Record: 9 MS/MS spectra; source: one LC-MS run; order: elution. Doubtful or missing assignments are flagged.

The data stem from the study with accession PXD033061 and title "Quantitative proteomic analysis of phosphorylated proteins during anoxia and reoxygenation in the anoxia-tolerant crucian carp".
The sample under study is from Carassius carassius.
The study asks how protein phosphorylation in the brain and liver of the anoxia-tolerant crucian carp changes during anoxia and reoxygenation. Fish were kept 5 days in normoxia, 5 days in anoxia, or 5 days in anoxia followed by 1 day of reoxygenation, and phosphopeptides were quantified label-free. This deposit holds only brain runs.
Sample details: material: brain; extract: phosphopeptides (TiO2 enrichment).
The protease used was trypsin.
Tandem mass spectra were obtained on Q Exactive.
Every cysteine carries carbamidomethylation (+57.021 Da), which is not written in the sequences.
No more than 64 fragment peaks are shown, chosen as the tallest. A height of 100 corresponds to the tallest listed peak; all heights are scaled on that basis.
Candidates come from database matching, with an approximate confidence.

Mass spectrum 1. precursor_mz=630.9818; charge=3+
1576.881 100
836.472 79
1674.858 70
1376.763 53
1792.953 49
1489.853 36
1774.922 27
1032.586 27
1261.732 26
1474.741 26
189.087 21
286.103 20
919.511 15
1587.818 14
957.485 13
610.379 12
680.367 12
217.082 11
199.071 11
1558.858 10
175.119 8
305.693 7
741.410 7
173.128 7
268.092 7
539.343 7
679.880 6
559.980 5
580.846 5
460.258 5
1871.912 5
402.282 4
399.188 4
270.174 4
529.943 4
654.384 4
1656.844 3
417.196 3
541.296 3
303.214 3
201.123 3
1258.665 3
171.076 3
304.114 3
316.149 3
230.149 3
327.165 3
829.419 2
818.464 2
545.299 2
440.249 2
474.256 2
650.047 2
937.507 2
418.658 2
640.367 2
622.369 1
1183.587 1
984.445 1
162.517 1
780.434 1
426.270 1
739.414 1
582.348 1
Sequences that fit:
  DTSLDTKLT[+79.9663]PEAHVKR [confident]
Monoisotopic mass: 1889.9248 Da | Backbone bonds with an ion: 12 of 15 | Observed mass: 1889.924 Da
Peak identities: {"173.128": "internal SL-CO", "175.119": "y1", "189.087": "a2", "199.071": "b2-H2O", "201.123": "internal SL", "217.082": "b2", "230.149": "internal TK", "270.174": "y4++", "286.103": "b3-H2O", "303.214": "y2", "304.114": "b3", "305.693": "y5++", "316.149": "internal SLD", "399.188": "b4-H2O", "402.282": "y3", "417.196": "b4", "460.258": "y8-H3PO4++", "529.943": "y13+++", "539.343": "y4", "580.846": "y10-H3PO4++", "610.379": "y5", "680.367": "y11++", "739.414": "y6", "818.464": "y7-H2O", "829.419": "y14-NH3++", "836.472": "y7", "919.511": "y8-H3PO4", "957.485": "b9-H3PO4", "1032.586": "y9-H3PO4", "1183.587": "b11-H3PO4", "1258.665": "y10", "1261.732": "y11-H3PO4", "1376.763": "y12-H3PO4", "1474.741": "y12", "1489.853": "y13-H3PO4", "1576.881": "y14-H3PO4", "1587.818": "y13", "1656.844": "y14-H2O", "1674.858": "y14"}

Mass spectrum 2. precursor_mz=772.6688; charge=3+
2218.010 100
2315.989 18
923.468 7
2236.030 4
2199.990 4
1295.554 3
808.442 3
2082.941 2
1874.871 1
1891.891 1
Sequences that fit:
  YYGS[+79.9663]REALEEDDRLYGSGR [tentative]
Observed mass: 2314.985 Da
Peak identities: {"808.442": "y7", "923.468": "y8", "1295.554": "b11-H3PO4", "1891.891": "y17-H3PO4", "2315.989": "precursor"}

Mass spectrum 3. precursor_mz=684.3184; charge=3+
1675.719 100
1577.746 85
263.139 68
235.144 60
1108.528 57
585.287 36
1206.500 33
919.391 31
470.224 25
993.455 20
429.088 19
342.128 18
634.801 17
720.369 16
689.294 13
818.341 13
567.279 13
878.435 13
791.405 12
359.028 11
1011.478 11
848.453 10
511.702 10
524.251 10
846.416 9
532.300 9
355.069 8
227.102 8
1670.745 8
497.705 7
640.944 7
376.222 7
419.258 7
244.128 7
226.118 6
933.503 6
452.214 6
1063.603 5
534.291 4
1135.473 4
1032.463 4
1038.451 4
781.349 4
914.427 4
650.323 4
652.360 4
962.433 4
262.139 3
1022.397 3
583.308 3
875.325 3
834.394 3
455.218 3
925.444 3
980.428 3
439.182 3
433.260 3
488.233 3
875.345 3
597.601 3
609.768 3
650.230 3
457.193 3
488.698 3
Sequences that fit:
  VYLPEDKPPPYS[+79.9663]PPEDK [confident]
Monoisotopic mass: 2049.9336 Da | Backbone bonds with an ion: 6 of 16 | Observed mass: 2049.933 Da
Peak identities: {"227.102": "internal PE", "235.144": "a2", "244.128": "y2-H2O", "262.139": "y2", "263.139": "b2", "342.128": "internal PED", "376.222": "b3", "439.182": "internal PPED", "470.224": "y4-H2O", "488.233": "y4", "497.705": "y8-H2O++", "567.279": "y5-H2O", "585.287": "y5", "846.416": "b15-H3PO4++", "914.427": "y8-H3PO4", "1011.478": "y9-H3PO4", "1108.528": "y10-H3PO4", "1206.500": "y10", "1577.746": "y14-H3PO4", "1675.719": "y14"}

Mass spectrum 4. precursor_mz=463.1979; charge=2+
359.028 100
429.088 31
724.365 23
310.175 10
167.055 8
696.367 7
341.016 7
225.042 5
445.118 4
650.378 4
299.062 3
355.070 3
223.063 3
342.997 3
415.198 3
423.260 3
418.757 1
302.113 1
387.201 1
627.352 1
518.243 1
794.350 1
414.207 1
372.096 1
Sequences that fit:
  MS[+79.9663]GFIYK [fairly confident]
Monoisotopic mass: 924.3816 Da | Backbone bonds with an ion: 4 of 6 | Protein: Rho guanine nucleotide exchange factor 7-like isoform X1 (LOC113064945, A0A6P6M7A0) | Location: 495-501 | Observed mass: 924.381 Da
Peak identities: {"310.175": "y2", "414.207": "precursor-H3PO4++", "423.260": "y3", "518.243": "b5-H3PO4", "627.352": "y5", "696.367": "y6-H3PO4", "794.350": "y6"}

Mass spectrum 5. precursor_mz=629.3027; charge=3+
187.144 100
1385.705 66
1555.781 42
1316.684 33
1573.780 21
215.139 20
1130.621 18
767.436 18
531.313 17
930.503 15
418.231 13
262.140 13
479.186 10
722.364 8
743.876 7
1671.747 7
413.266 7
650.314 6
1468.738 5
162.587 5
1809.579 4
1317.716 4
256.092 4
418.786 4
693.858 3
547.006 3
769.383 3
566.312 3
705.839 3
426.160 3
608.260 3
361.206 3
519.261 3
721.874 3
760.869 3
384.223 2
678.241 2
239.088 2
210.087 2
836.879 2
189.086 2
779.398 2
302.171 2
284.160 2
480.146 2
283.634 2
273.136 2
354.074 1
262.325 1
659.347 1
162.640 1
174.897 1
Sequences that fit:
  TLSTS[+79.9663]GESLYHVLGVDK [tentative]
  TLST[+79.9663]SGESLYHVLGVDK [tentative]
The doubt is over which residue is modified.
Protein: DnaJ homolog subfamily C member 5 (LOC113076448, A0A6P6N773) | Location: 9-25 | Observed mass: 1884.886 Da
Peak identities, taking the likeliest candidate: {"187.144": "a2", "189.086": "internal ST", "215.139": "b2", "262.140": "y2", "284.160": "b3-H2O", "302.171": "b3", "361.206": "y3", "384.223": "y7++", "418.231": "y4", "531.313": "y5", "743.876": "y14-H3PO4++", "767.436": "y7", "930.503": "y8", "1130.621": "y10", "1316.684": "y12", "1385.705": "y13-H3PO4", "1573.780": "y15-H3PO4", "1671.747": "y15"}

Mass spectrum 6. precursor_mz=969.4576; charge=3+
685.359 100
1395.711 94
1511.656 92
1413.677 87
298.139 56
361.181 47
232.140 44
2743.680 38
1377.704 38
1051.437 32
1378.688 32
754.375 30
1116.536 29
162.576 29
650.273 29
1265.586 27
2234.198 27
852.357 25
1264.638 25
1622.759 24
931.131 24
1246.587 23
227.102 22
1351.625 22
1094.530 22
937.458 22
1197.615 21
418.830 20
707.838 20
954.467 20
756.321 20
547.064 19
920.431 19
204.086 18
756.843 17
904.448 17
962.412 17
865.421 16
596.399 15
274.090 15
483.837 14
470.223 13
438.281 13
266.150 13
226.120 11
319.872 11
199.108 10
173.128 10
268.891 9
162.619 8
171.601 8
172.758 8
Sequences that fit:
  SLIDSLHEQASTLPEAYAQS[+79.9663]PQVEGR [fairly confident]
Monoisotopic mass: 2905.3495 Da | Backbone bonds with an ion: 7 of 25 | Protein: Spectrin beta chain (LOC113049591, A0A6P6K9R4) | Location: 801-826 | Observed mass: 2905.351 Da
Peak identities: {"173.128": "a2", "199.108": "internal PE-CO", "226.120": "internal PQ", "227.102": "internal PE", "232.140": "y2", "298.139": "internal PEA", "361.181": "y3", "685.359": "y6", "754.375": "y7-H3PO4", "756.321": "y13++", "852.357": "y7", "962.412": "y8-H2O", "1051.437": "y9", "1094.530": "b10", "1116.536": "y10-H3PO4", "1264.638": "b12-H2O", "1265.586": "b12-NH3", "1377.704": "b13-H2O", "1378.688": "b13-NH3", "1395.711": "b13", "1413.677": "y13-H3PO4", "1511.656": "y13"}

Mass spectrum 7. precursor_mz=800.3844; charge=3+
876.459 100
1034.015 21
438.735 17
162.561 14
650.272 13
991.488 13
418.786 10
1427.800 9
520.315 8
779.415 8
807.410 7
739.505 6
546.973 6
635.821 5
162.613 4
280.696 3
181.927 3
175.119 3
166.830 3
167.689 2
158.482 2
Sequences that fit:
  T[+79.9663]KHSVESMITTLDPGMAPYIK [doubtful]
  TKHSVES[+79.9663]MITTLDPGMAPYIK [doubtful]
  TKHS[+79.9663]VESMITTLDPGMAPYIK [doubtful]
  TKHSVESMIT[+79.9663]TLDPGMAPYIK [doubtful]
The doubt is over which residue is modified.
Observed mass: 2398.131 Da
Peak identities, taking the likeliest candidate: {"438.735": "y8++", "520.315": "y4", "779.415": "y7", "876.459": "y8", "991.488": "y9"}

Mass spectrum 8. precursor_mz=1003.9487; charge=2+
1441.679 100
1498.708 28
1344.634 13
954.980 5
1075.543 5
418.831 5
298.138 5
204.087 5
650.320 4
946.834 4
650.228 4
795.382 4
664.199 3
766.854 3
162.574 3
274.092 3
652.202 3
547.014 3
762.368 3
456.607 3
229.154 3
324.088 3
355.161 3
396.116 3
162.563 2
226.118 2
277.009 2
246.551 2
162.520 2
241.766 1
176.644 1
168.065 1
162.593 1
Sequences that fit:
  S[+79.9663]IDLGPPELQDDTLEER [fairly confident]
Monoisotopic mass: 2005.8881 Da | Backbone bonds with an ion: 5 of 16 | Protein: non-specific serine/threonine protein kinase (LOC113109162, A0A6P6Q539) | Location: 1786-1802 | Observed mass: 2005.883 Da
Peak identities: {"298.138": "b3-H3PO4", "396.116": "b3", "762.368": "y6", "954.980": "precursor-H3PO4++", "1344.634": "y11", "1441.679": "y12", "1498.708": "y13"}

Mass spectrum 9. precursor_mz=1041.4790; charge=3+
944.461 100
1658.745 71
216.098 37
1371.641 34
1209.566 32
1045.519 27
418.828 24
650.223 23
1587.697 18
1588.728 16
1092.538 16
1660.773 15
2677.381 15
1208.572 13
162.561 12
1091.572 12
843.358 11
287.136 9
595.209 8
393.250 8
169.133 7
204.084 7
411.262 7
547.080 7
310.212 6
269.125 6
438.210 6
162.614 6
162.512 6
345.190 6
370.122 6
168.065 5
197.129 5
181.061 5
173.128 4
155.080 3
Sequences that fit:
  SQAQS[+79.9663]LDMPVLTIASEYYTPHEMVGFK [leaning]
  SQAQSLDMPVLT[+79.9663]IASEYYTPHEMVGFK [doubtful]
The doubt is over which residue is modified.
Protein: U4/U6.U5 tri-snRNP-associated protein 1-like (LOC113064153, A0A6P6M1L9) | Location: 350-376 | Observed mass: 3121.415 Da
Peak identities, taking the likeliest candidate: {"169.133": "internal PV-CO", "197.129": "internal PV", "216.098": "b2", "269.125": "b3-H2O", "287.136": "b3", "310.212": "internal PVL", "411.262": "internal PVLT", "843.358": "b8-H3PO4", "944.461": "y8", "1045.519": "y9", "1208.572": "y10", "1371.641": "y11", "1587.697": "y13", "1658.745": "y14"}